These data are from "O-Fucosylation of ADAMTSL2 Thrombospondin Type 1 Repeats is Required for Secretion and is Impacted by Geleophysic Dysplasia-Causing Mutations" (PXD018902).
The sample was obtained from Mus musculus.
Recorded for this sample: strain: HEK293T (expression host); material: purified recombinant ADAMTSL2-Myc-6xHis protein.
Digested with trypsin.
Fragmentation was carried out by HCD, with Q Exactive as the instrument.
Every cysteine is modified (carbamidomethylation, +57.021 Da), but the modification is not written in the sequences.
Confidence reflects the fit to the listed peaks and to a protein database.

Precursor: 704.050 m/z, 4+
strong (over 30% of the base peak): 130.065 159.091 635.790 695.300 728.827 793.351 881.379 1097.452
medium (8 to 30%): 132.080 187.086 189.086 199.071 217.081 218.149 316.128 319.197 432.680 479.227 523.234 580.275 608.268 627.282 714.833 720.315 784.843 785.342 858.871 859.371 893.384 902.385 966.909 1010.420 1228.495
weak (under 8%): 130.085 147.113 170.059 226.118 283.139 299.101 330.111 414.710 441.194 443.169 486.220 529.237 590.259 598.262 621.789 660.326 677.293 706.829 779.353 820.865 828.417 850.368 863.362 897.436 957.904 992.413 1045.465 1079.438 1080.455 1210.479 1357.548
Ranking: {"KTCRNPACGPQWEMSEWSECTAK": "almost certain, 99%"}
Formula: C116H177N35O39S4 | Theoretical neutral mass: 2812.1826 Da | Share of listed intensity explained: 86% | Bond coverage: 15 of 22 | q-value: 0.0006 | Protein's organism: Mus musculus | Precursor neutral mass: 2812.171 Da | Residues whose order the peaks leave open: K1-N5, P6-A7, C8-G9, P10-Q11
Identified fragments: 130.085: y1-NH3; 147.113: y1; 159.091: immonium W; 189.086: SE-CO internal; 199.071: SE-H2O internal; 217.081: SE internal; 218.149: y2; 226.118: PQ internal; 283.139: NPA internal; 316.128: WE internal; 319.197: y3; 414.710: b7(2+); 432.680: y7-NH3(2+); 441.194: y7(2+); 443.169: NPAC internal; 479.227: y4; 486.220: b12(3+); 523.234: b9(2+); 529.237: b13(3+); 590.259: y5-H2O; 608.268: y5; 627.282: b11-NH3(2+); 635.790: b11(2+); 660.326: b5; 677.293: y6-H2O; 695.300: y6; 720.315: b12-NH3(2+); 728.827: b12(2+); 784.843: b13-NH3(2+); 785.342: b13-NH3(2+) isotope; 793.351: b13(2+); 828.417: b7; 858.871: b14(2+); 859.371: b14(2+) isotope; 863.362: y7-H2O; 881.379: y7; 893.384: b15-H2O(2+); 902.385: b15(2+); 957.904: b16-H2O(2+); 966.909: b16(2+); 992.413: y8-H2O; 1010.420: y8; 1045.465: b9; 1079.438: y9-H2O; 1097.452: y9; 1210.479: y10-H2O; 1228.495: y10; 1357.548: y11